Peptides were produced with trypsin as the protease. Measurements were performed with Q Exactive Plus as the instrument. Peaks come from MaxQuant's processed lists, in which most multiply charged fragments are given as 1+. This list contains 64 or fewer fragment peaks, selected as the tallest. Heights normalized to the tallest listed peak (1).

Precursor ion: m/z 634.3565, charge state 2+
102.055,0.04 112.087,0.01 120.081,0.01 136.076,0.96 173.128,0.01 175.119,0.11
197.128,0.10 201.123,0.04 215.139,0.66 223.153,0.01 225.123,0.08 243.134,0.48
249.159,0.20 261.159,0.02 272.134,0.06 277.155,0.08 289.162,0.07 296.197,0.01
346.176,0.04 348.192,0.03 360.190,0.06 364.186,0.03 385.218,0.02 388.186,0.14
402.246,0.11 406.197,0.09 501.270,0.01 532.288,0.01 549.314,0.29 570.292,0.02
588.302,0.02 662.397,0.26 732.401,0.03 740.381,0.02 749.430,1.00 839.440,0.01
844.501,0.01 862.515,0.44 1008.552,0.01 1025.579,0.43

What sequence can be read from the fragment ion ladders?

The precursor has m/z 634.3565 and charge 2+, which gives a neutral mass of 1266.698 Da.

y ions read from the C-terminal end; the starting point is water plus a proton (19.018):
y1 175.119: +156.101 = R
y2 289.162: +114.043 = N
y3 402.246: +113.084 = L/I
y4 549.314: +147.068 = F
y5 662.397: +113.083 = L/I
y6 749.430: +87.033 = S
y7 862.515: +113.085 = L/I
y8 1025.579: +163.064 = Y
Last y ion to whole peptide (MH+): 242.13 = possibly E + L/I, or K + N (order not shown)

The b ions, taken from the N-terminus, build up from a proton (1.007):
b2 243.134: +242.127 = possibly E + L/I, or K + N (order not shown)
b3 406.197: +163.063 = Y

These singly charged ions give only part of the sequence: {242.127}YLSLFLNR. Read L as L or I.

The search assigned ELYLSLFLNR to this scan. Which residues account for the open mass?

242.127 = EL (calculated 242.127)
Total: 1266.697 Da calculated, 1266.698 Da from the precursor.

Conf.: confident, 99%
Assigned peaks:
mz,ion
175.119,y1 +R
289.162,y2 +N
402.246,y3 +L
549.314,y4 +F
662.397,y5 +L
749.430,y6 +S
862.515,y7 +L
1025.579,y8 +Y
243.134,b2 +EL
406.197,b3 +Y
272.134,y2-NH3
385.218,y3-NH3
532.288,y4-NH3
732.401,y6-NH3
844.501,y7-H2O
1008.552,y8-NH3
225.123,b2-H2O
388.186,b3-H2O
501.270,b4-H2O
588.302,b5-H2O
102.055,a1
215.139,a2
173.128,int. LS-CO
201.123,int. LS
249.159,int. LY-CO
261.159,int. LF
277.155,int. LY
346.176,int. YLS-H2O
348.192,int. SLF
364.186,int. YLS
112.087,Imm-R-NH3
120.081,Imm-F
136.076,Imm-Y